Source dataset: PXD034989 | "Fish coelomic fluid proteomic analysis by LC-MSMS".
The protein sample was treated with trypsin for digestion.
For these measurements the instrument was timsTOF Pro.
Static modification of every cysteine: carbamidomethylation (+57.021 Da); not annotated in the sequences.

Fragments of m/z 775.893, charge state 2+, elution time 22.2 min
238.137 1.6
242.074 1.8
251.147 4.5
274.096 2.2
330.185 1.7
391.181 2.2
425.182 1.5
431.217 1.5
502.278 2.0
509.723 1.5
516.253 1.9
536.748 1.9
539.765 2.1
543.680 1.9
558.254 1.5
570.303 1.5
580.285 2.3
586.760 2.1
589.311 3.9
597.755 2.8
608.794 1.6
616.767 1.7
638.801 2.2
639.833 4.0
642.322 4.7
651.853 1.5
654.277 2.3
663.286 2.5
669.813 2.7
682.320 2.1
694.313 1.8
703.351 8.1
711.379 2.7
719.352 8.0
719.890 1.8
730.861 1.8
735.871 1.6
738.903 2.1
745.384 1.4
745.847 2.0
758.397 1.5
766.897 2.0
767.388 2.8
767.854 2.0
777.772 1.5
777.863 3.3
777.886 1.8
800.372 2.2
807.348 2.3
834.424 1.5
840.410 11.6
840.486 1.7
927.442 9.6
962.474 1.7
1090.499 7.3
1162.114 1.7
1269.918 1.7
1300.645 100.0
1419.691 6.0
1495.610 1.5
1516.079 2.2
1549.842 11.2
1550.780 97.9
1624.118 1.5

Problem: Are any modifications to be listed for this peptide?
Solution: No, none to report.

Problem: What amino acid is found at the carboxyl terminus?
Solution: R, that is, arginine.

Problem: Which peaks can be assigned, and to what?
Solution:
* 251.147 = b2
* 502.278 = y4
* 516.253 = b9-18^2+
* 536.748 = y9-18^2+
* 589.311 = y5
* 703.351 = y6
* 711.379 = b6
* 719.352 = y12^2+
* 767.388 = p-17^2+
* 840.410 = y7
* 927.442 = y8
* 962.474 = b8
* 1090.499 = y9
* 1300.645 = y11
* 1419.691 = y12-18
* 1550.780 = p

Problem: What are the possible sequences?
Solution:
* IHPLYSHNSPMVR: 0.99